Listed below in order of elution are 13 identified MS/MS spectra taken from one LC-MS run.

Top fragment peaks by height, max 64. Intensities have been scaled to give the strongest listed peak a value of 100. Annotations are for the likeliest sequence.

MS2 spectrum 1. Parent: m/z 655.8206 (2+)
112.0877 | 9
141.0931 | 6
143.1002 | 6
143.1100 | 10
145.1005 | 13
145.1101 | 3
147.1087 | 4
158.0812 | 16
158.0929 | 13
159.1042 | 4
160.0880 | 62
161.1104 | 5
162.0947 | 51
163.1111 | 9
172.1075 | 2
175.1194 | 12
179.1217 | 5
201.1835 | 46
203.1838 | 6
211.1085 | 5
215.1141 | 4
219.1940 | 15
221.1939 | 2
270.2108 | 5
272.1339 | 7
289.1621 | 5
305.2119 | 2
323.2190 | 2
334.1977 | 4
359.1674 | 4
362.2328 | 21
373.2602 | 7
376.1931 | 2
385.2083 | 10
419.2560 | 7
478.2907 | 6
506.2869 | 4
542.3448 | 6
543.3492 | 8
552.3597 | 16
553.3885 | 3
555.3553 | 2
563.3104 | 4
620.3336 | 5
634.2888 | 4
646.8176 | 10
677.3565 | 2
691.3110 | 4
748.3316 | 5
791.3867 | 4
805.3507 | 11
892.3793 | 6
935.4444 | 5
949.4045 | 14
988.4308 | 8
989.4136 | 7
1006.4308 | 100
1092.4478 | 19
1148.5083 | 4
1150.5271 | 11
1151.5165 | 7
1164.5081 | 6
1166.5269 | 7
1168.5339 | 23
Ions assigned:
m/z 112.0877: Imm-R-NH3
m/z 158.0929: y1-NH3
m/z 175.1194: y1
m/z 215.1141: y2-NH3
m/z 272.1339: y3-NH3
m/z 289.1621: y3
m/z 305.2119: intact tag
m/z 359.1674: y4-NH3
m/z 362.2328: b1
m/z 376.1931: y4
m/z 419.2560: b2
m/z 478.2907: a3
m/z 506.2869: b3
m/z 563.3104: b4
m/z 620.3336: b5
m/z 634.2888: y8
m/z 646.8176: p-H2O^2+
m/z 677.3565: b6
m/z 691.3110: y9
m/z 748.3316: y10
m/z 791.3867: b8
m/z 805.3507: y11
m/z 892.3793: y12
m/z 935.4444: b10
m/z 949.4045: y13
Possible sequences: {"(+304.21)-GGSGGGGGGSSGGR": 0.99}
Modified residues: an iTRAQ 8-plex tag on the N-terminus | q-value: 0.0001 | Neutral mass: 1309.627 Da

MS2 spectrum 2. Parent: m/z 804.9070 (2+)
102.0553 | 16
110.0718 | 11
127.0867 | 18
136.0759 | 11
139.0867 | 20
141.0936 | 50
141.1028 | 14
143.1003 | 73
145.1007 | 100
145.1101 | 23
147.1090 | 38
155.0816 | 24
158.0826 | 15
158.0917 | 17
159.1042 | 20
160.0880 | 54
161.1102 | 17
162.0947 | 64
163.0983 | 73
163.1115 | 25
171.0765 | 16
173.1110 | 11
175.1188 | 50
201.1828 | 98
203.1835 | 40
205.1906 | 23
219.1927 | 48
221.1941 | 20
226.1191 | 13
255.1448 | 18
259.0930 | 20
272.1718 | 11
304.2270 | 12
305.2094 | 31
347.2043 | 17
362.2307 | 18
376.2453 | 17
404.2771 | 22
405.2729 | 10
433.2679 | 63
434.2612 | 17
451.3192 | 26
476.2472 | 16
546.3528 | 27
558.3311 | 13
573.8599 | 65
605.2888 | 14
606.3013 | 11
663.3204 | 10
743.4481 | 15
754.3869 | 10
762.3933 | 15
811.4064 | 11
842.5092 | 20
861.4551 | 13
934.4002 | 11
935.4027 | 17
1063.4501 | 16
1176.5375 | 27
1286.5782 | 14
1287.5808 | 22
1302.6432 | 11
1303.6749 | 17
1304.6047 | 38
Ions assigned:
m/z 102.0553: Imm-E
m/z 158.0917: y1-NH3
m/z 175.1188: y1
m/z 347.2043: y3
m/z 405.2729: a1
m/z 433.2679: b1
m/z 476.2472: y4
m/z 546.3528: b2
m/z 605.2888: y5
m/z 934.4002: y8
m/z 1063.4501: y9
m/z 1176.5375: y10
Possible sequences: {"(+304.21)-QLEEAEEEATR": 0.99}
Modified residues: an iTRAQ 8-plex tag on the N-terminus | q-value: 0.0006 | Neutral mass: 1607.799 Da

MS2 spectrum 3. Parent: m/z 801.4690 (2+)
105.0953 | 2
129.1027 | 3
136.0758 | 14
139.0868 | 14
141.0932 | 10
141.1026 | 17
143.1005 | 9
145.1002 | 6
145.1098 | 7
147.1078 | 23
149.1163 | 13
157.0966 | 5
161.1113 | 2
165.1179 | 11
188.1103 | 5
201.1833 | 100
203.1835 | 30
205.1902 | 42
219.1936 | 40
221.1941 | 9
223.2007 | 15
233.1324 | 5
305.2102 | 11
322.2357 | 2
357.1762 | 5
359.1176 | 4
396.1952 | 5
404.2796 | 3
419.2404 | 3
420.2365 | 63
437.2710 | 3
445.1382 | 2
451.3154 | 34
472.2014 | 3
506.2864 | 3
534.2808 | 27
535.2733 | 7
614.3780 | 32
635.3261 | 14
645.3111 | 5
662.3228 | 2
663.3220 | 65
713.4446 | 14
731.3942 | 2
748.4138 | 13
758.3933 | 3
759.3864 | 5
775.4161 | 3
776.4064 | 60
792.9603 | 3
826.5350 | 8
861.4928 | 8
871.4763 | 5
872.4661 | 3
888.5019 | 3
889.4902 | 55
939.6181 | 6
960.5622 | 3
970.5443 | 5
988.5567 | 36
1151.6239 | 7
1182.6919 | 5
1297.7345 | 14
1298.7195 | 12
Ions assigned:
m/z 136.0758: Imm-Y
m/z 305.2102: intact tag
m/z 357.1762: int NEL
m/z 420.2365: b1
m/z 451.3154: y1
m/z 506.2864: a2
m/z 534.2808: b2
m/z 614.3780: y2
m/z 635.3261: a3
m/z 645.3111: b3-H2O
m/z 663.3220: b3
m/z 713.4446: y3
m/z 748.4138: a4
m/z 758.3933: b4-H2O
m/z 759.3864: b4-NH3
m/z 776.4064: b4
m/z 792.9603: p-NH3^2+
m/z 826.5350: y4
m/z 861.4928: a5
m/z 871.4763: b5-H2O
m/z 872.4661: b5-NH3
m/z 889.4902: b5
m/z 939.6181: y5
m/z 960.5622: a6
m/z 970.5443: b6-H2O
m/z 988.5567: b6
m/z 1151.6239: b7
m/z 1182.6919: y7
Possible sequences: {"(+304.21)-DNELLVYK(+304.21)": 0.99}
Modified residues: an iTRAQ 8-plex tag on the N-terminus and an iTRAQ 8-plex tag on K8 | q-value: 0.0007 | Neutral mass: 1600.923 Da

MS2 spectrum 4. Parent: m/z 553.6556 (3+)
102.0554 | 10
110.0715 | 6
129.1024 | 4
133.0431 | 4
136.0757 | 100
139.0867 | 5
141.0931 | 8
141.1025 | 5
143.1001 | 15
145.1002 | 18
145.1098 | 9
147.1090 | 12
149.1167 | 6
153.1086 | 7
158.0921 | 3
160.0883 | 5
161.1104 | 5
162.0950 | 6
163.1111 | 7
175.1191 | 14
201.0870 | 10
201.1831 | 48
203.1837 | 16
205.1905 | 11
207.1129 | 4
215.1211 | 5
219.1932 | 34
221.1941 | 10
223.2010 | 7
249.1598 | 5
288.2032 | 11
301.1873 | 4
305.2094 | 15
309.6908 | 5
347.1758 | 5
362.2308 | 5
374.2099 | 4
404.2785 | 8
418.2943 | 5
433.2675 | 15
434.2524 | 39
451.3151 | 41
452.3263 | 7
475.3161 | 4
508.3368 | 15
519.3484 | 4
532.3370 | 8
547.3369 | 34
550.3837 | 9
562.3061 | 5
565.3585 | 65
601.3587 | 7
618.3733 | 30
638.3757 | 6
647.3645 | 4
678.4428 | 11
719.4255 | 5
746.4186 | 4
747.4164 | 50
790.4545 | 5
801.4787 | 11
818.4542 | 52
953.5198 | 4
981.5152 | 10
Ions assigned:
m/z 102.0554: Imm-E
m/z 136.0757: Imm-Y
m/z 201.0870: int AE
m/z 305.2094: intact tag
m/z 434.2524: b1
m/z 451.3151: y1
m/z 508.3368: y2
m/z 547.3369: b2
m/z 565.3585: y3
m/z 618.3733: b3
m/z 678.4428: y4
m/z 719.4255: a4
m/z 747.4164: b4
m/z 790.4545: a5
m/z 818.4542: b5
m/z 953.5198: a6
m/z 981.5152: b6
Possible sequences: {"(+304.21)-EIAEAYLGGK(+304.21)": 0.99}
Modified residues: an iTRAQ 8-plex tag on the N-terminus and an iTRAQ 8-plex tag on K10 | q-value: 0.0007 | Neutral mass: 1657.945 Da

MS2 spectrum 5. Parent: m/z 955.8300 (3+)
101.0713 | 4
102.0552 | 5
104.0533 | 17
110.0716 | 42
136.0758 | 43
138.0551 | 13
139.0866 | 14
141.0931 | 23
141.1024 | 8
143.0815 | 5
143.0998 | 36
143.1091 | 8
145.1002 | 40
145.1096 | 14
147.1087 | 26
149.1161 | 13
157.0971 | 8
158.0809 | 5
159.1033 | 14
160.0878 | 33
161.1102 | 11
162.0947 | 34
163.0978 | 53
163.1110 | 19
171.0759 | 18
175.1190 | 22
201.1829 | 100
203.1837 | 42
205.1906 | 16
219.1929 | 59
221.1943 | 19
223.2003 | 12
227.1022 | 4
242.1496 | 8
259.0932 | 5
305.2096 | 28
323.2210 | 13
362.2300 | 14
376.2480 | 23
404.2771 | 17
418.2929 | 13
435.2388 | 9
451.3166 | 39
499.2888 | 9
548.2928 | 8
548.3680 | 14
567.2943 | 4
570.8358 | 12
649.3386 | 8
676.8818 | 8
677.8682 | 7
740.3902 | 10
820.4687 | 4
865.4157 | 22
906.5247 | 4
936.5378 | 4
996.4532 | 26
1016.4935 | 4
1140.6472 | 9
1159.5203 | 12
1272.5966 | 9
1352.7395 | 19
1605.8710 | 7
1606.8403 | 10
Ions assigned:
m/z 101.0713: Imm-Q
m/z 102.0552: Imm-E
m/z 104.0533: Imm-M
m/z 136.0758: Imm-Y
m/z 175.1190: y1
m/z 305.2096: intact tag
m/z 362.2300: b1
m/z 435.2388: y3
m/z 548.2928: b3
m/z 570.8358: y7^2+
m/z 649.3386: b4
m/z 676.8818: y9^2+
m/z 865.4157: b6
m/z 996.4532: b7
m/z 1140.6472: y7
m/z 1159.5203: b8
m/z 1272.5966: b9
m/z 1352.7395: y9
Possible sequences: {"(+304.21)-GGETSEMYLIQPDSSVK(+304.21)PYR": 0.99}
Modified residues: an iTRAQ 8-plex tag on the N-terminus and an iTRAQ 8-plex tag on K17 | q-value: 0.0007 | Neutral mass: 2864.468 Da

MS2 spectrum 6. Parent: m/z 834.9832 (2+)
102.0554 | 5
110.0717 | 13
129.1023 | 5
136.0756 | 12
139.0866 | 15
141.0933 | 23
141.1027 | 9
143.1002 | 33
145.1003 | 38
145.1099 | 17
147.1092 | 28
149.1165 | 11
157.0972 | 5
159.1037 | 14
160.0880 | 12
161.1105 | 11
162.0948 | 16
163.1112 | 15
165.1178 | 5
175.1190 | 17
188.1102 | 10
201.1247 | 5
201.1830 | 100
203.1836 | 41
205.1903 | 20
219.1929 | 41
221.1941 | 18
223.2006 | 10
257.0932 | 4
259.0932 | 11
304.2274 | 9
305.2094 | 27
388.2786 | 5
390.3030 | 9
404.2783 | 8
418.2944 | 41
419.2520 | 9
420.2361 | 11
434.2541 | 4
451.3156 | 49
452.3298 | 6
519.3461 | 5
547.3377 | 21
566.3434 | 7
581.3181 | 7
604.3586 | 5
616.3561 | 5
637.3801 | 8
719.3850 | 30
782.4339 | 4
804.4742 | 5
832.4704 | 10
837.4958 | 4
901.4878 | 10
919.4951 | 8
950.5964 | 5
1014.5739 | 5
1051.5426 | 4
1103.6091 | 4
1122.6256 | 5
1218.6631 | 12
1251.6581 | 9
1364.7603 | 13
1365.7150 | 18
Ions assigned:
m/z 102.0554: Imm-E
m/z 305.2094: intact tag
m/z 390.3030: a1
m/z 418.2944: b1
m/z 419.2520: y5^2+
m/z 451.3156: y1
m/z 519.3461: a2
m/z 547.3377: b2
m/z 566.3434: y2
m/z 604.3586: b3
m/z 637.3801: y3
m/z 719.3850: b4
m/z 804.4742: a5
m/z 832.4704: b5
m/z 837.4958: y5
m/z 901.4878: b6-H2O
m/z 919.4951: b6
m/z 1014.5739: b7-H2O
m/z 1103.6091: b8
m/z 1122.6256: y8
m/z 1251.6581: y9
Possible sequences: {"(+304.21)-LEGDLSLADK(+304.21)": 0.99}
Modified residues: an iTRAQ 8-plex tag on the N-terminus and an iTRAQ 8-plex tag on K10 | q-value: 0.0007 | Neutral mass: 1667.952 Da

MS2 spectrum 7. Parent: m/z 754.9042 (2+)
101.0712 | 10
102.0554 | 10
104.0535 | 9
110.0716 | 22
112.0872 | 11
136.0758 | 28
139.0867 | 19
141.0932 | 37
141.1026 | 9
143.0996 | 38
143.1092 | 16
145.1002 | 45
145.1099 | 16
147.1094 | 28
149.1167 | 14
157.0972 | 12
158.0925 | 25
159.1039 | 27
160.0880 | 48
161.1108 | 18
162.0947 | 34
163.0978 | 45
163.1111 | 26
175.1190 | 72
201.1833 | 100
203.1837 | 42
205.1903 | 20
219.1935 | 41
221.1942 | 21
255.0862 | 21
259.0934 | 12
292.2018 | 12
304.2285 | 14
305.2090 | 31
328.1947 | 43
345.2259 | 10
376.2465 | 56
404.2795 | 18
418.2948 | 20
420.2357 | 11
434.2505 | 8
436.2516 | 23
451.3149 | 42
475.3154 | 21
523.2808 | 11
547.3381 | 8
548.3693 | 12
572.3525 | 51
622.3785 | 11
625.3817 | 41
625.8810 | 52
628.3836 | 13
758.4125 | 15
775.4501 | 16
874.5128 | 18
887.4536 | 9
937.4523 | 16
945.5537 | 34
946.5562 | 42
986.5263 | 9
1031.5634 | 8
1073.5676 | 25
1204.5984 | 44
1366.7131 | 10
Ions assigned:
m/z 102.0554: Imm-E
m/z 104.0535: Imm-M
m/z 112.0872: Imm-R-NH3
m/z 158.0925: y1-NH3
m/z 175.1190: y1
m/z 328.1947: y3-NH3
m/z 345.2259: y3
m/z 436.2516: b1
m/z 523.2808: b2
m/z 572.3525: y5
m/z 758.4125: y7
m/z 887.4536: y8
m/z 937.4523: b6
m/z 986.5263: y9
m/z 1073.5676: y10
m/z 1204.5984: b9-NH3
Possible sequences: {"(+304.21)-MSVEADINGLR": 0.99}
Modified residues: an iTRAQ 8-plex tag on the N-terminus | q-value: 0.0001 | Neutral mass: 1507.794 Da

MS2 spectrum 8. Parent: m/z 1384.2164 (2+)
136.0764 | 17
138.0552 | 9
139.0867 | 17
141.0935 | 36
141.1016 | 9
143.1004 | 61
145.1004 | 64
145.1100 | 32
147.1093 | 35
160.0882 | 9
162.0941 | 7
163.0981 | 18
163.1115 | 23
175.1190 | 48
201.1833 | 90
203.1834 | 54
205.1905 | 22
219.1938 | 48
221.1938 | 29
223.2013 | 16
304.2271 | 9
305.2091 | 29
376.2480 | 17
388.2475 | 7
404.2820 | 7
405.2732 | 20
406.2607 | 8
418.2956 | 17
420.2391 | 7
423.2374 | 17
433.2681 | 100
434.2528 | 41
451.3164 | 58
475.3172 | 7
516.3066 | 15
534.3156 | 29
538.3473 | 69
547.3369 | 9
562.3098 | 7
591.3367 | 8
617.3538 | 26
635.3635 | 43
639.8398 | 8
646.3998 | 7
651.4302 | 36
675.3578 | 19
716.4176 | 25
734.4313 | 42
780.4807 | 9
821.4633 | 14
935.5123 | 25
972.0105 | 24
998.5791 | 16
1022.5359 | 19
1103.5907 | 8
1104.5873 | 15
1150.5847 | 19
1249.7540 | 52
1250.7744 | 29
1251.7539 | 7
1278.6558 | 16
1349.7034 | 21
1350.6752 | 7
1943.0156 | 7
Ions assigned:
m/z 136.0764: Imm-Y
m/z 305.2091: intact tag
m/z 405.2732: a1
m/z 433.2681: b1
m/z 451.3164: y1
m/z 516.3066: b2-H2O
m/z 534.3156: b2
m/z 538.3473: y2
m/z 617.3538: b3-H2O
m/z 635.3635: b3
m/z 651.4302: y3
m/z 716.4176: b4-H2O
m/z 734.4313: b4
m/z 780.4807: y4
m/z 821.4633: b5
m/z 935.5123: b6
m/z 998.5791: y6
m/z 1022.5359: b7
m/z 1150.5847: b8
m/z 1278.6558: b9
Possible sequences: {"(+304.21)-QTTVSNSQQAYQEAFEISK(+304.21)": 0.99}
Modified residues: an iTRAQ 8-plex tag on the N-terminus and an iTRAQ 8-plex tag on K19 | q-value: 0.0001 | Neutral mass: 2766.418 Da

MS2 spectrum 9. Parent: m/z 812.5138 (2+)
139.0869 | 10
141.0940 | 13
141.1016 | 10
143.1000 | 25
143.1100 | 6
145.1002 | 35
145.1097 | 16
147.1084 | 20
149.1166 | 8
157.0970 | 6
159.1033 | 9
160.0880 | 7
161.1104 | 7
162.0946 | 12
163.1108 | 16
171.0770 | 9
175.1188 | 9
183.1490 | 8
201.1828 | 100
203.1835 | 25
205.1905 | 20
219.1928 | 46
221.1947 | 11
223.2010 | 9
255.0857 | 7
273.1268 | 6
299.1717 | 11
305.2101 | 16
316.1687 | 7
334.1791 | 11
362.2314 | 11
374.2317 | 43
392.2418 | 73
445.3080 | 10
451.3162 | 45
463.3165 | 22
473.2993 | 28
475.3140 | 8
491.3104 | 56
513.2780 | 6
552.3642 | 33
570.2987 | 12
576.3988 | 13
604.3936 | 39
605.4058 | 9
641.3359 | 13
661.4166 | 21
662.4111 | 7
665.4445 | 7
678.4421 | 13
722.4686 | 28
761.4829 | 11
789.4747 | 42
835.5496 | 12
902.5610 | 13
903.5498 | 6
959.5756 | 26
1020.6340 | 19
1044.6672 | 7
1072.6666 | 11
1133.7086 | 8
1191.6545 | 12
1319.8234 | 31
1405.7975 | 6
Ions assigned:
m/z 299.1717: int LGQ
m/z 305.2101: intact tag
m/z 392.2418: b1
m/z 451.3162: y1
m/z 463.3165: a2
m/z 473.2993: b2-H2O
m/z 491.3104: b2
m/z 552.3642: y2
m/z 576.3988: a3
m/z 604.3936: b3
m/z 661.4166: b4
m/z 665.4445: y3
m/z 722.4686: y4
m/z 761.4829: a5
m/z 789.4747: b5
m/z 835.5496: y5
m/z 902.5610: b6
m/z 959.5756: b7
m/z 1020.6340: y7
m/z 1044.6672: a8
m/z 1072.6666: b8
m/z 1133.7086: y8
Possible sequences: {"(+304.21)-SVLGQLGITK(+304.21)": 0.99}
Modified residues: an iTRAQ 8-plex tag on the N-terminus and an iTRAQ 8-plex tag on K10 | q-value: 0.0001 | Neutral mass: 1623.013 Da

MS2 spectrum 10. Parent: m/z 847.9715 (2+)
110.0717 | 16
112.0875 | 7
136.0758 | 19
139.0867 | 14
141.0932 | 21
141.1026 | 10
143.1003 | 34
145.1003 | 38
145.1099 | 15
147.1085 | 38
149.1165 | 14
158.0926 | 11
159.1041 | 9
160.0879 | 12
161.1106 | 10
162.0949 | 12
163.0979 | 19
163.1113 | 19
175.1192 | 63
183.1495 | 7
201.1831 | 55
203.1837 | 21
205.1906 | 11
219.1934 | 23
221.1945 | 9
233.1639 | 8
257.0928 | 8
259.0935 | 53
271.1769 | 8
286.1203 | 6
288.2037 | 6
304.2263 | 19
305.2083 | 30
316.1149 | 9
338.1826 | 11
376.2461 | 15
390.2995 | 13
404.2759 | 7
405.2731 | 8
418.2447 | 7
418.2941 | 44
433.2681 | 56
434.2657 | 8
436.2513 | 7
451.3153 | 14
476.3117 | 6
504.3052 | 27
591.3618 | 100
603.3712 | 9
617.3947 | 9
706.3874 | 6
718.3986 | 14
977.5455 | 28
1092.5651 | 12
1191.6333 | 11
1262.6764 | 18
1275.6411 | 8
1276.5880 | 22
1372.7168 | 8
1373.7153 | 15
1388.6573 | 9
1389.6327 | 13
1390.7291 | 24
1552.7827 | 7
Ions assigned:
m/z 112.0875: Imm-R-NH3
m/z 158.0926: y1-NH3
m/z 175.1192: y1
m/z 271.1769: y2-NH3
m/z 288.2037: y2
m/z 405.2731: a1
m/z 418.2447: y3-NH3
m/z 433.2681: b1
m/z 476.3117: a2
m/z 504.3052: b2
m/z 591.3618: y5
m/z 603.3712: b3
m/z 706.3874: y6
m/z 718.3986: b4
m/z 977.5455: y9
m/z 1092.5651: y10
m/z 1191.6333: y11
m/z 1262.6764: y12
m/z 1390.7291: b11-NH3
Possible sequences: {"(+304.21)-QAVDTAVDGVFIR": 0.99}
Modified residues: an iTRAQ 8-plex tag on the N-terminus | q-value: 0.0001 | Neutral mass: 1693.928 Da

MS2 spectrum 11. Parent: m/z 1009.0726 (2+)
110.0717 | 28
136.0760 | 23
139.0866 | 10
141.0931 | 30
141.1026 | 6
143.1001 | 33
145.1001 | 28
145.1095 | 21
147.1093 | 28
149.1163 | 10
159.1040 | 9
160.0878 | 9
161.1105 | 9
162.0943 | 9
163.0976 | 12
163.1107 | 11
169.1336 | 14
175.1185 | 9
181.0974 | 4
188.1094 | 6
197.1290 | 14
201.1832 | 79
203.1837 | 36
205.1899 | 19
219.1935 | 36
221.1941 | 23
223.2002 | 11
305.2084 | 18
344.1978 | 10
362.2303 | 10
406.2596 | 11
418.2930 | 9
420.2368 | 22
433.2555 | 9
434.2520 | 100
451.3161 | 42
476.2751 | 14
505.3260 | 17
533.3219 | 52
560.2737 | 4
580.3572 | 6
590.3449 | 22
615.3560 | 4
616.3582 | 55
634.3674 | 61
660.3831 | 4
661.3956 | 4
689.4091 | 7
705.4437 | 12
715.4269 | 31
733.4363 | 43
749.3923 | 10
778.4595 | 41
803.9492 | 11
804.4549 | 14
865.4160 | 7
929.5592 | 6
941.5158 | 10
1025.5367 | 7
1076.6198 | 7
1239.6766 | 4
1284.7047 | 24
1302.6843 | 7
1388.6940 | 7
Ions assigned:
m/z 136.0760: Imm-Y
m/z 169.1336: int VP-CO
m/z 197.1290: int VP
m/z 305.2084: intact tag
m/z 406.2596: a1
m/z 434.2520: b1
m/z 451.3161: y1
m/z 505.3260: a2
m/z 533.3219: b2
m/z 580.3572: y2
m/z 616.3582: b3-H2O
m/z 634.3674: b3
m/z 705.4437: a4
m/z 715.4269: b4-H2O
m/z 733.4363: b4
m/z 778.4595: y4
m/z 929.5592: b6
m/z 941.5158: y5
m/z 1076.6198: b7
m/z 1239.6766: b8
m/z 1284.7047: y8
Possible sequences: {"(+304.21)-EVTVPVFYPTEK(+304.21)": 0.99}
Modified residues: an iTRAQ 8-plex tag on the N-terminus and an iTRAQ 8-plex tag on K12 | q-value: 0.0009 | Neutral mass: 2016.131 Da

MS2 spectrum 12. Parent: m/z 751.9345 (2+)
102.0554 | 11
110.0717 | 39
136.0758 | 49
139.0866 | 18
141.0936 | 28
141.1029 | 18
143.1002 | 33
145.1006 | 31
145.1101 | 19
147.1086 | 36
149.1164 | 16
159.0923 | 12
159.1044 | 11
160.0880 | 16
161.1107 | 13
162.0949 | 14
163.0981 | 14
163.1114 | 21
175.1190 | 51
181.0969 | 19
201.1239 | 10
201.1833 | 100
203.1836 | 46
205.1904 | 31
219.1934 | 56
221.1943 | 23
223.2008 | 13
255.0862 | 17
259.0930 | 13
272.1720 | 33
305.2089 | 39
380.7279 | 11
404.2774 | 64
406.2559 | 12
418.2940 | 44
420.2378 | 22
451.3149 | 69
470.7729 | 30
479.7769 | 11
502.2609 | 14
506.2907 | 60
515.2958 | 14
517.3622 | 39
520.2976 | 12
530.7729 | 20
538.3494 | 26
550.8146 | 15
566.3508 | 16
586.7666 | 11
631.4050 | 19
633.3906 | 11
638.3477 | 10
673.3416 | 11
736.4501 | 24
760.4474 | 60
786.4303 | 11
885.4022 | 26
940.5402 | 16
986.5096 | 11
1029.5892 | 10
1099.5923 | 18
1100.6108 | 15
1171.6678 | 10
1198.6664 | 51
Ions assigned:
m/z 102.0554: Imm-E
m/z 175.1190: y1
m/z 404.2774: b1
m/z 517.3622: b2
m/z 673.3416: y5
m/z 786.4303: y6
m/z 986.5096: y8
m/z 1099.5923: y9
Possible sequences: {"(+304.21)-VLAELPQC(+57.02)LR": 0.85, "other": 0.15}
Modified residues: an iTRAQ 8-plex tag on the N-terminus and carbamidomethylation on C8 | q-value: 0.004 | Neutral mass: 1501.854 Da

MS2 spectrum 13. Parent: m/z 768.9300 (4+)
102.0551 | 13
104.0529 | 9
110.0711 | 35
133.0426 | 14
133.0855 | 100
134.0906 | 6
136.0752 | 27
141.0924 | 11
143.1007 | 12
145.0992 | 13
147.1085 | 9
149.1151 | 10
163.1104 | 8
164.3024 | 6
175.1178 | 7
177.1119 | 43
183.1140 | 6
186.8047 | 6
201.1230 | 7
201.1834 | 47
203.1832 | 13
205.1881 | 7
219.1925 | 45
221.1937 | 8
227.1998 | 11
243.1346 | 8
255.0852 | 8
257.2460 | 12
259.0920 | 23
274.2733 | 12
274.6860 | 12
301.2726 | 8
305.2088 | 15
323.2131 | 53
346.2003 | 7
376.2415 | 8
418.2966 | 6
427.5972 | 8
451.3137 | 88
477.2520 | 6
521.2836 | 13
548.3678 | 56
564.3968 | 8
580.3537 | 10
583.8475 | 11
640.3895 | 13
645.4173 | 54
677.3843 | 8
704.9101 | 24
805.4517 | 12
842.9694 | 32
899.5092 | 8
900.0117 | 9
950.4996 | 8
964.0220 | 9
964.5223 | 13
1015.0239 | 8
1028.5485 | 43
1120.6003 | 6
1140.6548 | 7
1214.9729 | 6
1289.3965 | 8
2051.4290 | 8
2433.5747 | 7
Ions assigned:
m/z 102.0551: Imm-E
m/z 133.0426: Imm-C(cam)
m/z 274.6860: y2^2+
m/z 305.2088: intact tag
m/z 323.2131: y3^2+
m/z 451.3137: y1
m/z 521.2836: b2
m/z 548.3678: y2
m/z 583.8475: b5^2+
m/z 640.3895: b6^2+
m/z 645.4173: y3
m/z 704.9101: b7^2+
m/z 805.4517: y4
m/z 842.9694: b9^2+
m/z 899.5092: b10^2+
m/z 900.0117: b10^2+ isotope
m/z 964.0220: b11^2+
m/z 964.5223: b11^2+ isotope
m/z 1028.5485: b12^2+
Possible sequences: {"(+304.21)-TDVNK(+304.21)IEEFLEEVLC(+57.02)PPK(+304.21)": 0.99}
Modified residues: an iTRAQ 8-plex tag on the N-terminus, an iTRAQ 8-plex tag on K5, carbamidomethylation on C15 and an iTRAQ 8-plex tag on K18 | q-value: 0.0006 | Neutral mass: 3071.691 Da

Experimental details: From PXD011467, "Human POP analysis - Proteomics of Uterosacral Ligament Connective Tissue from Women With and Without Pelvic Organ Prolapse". Source species: Homo sapiens. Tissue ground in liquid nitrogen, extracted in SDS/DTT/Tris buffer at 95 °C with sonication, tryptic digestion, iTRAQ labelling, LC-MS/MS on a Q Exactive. The sample: material: uterosacral ligament connective tissue. The proteins underwent trypsin digestion. Measured on Q Exactive.